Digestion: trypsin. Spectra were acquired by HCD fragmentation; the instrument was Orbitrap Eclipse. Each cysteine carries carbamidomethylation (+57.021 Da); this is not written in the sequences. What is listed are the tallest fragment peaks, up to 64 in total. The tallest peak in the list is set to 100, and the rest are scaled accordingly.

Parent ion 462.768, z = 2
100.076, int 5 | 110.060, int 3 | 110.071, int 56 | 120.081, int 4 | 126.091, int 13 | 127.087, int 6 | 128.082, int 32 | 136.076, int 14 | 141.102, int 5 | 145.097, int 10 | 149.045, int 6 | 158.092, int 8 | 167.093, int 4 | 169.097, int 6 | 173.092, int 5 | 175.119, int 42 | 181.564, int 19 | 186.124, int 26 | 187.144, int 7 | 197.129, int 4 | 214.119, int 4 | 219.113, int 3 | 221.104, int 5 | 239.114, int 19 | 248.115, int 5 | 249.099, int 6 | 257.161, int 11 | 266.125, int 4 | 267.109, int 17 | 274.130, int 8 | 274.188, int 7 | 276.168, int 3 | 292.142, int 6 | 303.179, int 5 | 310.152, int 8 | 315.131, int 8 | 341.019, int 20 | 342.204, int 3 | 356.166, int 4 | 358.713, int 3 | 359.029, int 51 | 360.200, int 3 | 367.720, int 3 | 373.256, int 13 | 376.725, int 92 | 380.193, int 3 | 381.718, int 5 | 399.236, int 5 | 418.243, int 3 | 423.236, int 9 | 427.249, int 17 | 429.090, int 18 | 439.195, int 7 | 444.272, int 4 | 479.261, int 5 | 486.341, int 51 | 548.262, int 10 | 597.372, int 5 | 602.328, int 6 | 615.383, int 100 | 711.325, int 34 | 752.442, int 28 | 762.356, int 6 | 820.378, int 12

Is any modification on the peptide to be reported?
No reportable modification.

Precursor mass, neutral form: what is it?
The neutral mass is 923.521 Da, from (m/z − 1.00728) × 2.

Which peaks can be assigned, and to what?
* 110.071 = immonium H
* 145.097 = a2
* 158.092 = y1-NH3
* 173.092 = b2
* 175.119 = y1
* 221.104 = internal TH-H2O
* 239.114 = internal TH
* 249.099 = internal HE-H2O
* 257.161 = y2-NH3
* 267.109 = internal HE
* 274.188 = y2
* 292.142 = b3-H2O
* 310.152 = b3
* 342.204 = internal ELV
* 367.720 = y6-H2O^2
* 373.256 = y3
* 376.725 = y6^2
* 380.193 = internal HEL
* 418.243 = y7-H2O^2
* 427.249 = y7^2
* 439.195 = b4
* 479.261 = internal HELV
* 486.341 = y4
* 597.372 = y5-H2O
* 615.383 = y5
* 752.442 = y6

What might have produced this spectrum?
ATHELVVR
ID confidence: 0.99

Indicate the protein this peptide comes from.
V-type proton ATPase catalytic subunit A (VMA1, P17255), residues 360 to 367.

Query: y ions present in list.
y1, y2, y3, y4, y5, y6 and y7.

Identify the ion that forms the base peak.
At m/z 615.383: y5, corresponding to the last 5 residues (ELVVR), charge 1+.